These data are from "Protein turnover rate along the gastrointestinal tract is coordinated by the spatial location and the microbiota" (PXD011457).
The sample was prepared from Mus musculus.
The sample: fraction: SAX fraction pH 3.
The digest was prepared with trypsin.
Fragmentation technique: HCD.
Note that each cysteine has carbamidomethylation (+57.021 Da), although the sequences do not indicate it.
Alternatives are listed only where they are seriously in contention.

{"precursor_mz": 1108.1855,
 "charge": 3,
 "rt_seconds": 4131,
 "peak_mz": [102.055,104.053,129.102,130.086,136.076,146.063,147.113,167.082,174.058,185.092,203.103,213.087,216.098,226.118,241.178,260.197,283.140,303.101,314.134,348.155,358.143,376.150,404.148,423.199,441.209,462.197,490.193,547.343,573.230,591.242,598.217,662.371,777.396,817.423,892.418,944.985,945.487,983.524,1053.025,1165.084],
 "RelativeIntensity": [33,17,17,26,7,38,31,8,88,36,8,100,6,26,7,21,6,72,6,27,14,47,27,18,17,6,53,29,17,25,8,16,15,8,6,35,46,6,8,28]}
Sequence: [Acetyl]-METPDYNTPQGGTPSAGSQRTVVEDDSSLIK
Match confidence: 0.90
Calculated mass: 3321.5307 Da; Matched intensity: 88%; Bonds covered: 11 of 30; Taxon: Mus musculus; Observed mass: 3321.535 Da; Residues the ladder does not order: P4-T8, P9-T13, P14-A16, G17-E24, S27-L29
Fragment matches: 147.113 -> y1 | 260.197 -> y2 | 547.343 -> y5 | 662.371 -> y6 | 777.396 -> y7 | 817.423 -> y15^2 | 944.985 -> y18^2 | 1165.084 -> y23^2 | 174.058 -> b1 | 303.101 -> b2 | 404.148 -> b3 | 129.102 -> y1-H2O | 130.086 -> y1-NH3 | 598.217 -> b5-H2O | 146.063 -> a1 | 376.150 -> a3 | 167.082 -> internal PS-H2O | 185.092 -> internal PS | 213.087 -> internal PD | 216.098 -> internal NT | 226.118 -> internal PQ | 283.140 -> internal PQG | 314.134 -> internal TPD | 441.209 -> internal NTPQ | 490.193 -> internal PDYN | 591.242 -> internal PDYNT | 102.055 -> imm E | 104.053 -> imm M | 136.076 -> imm Y | 945.487 -> y18^2 M+1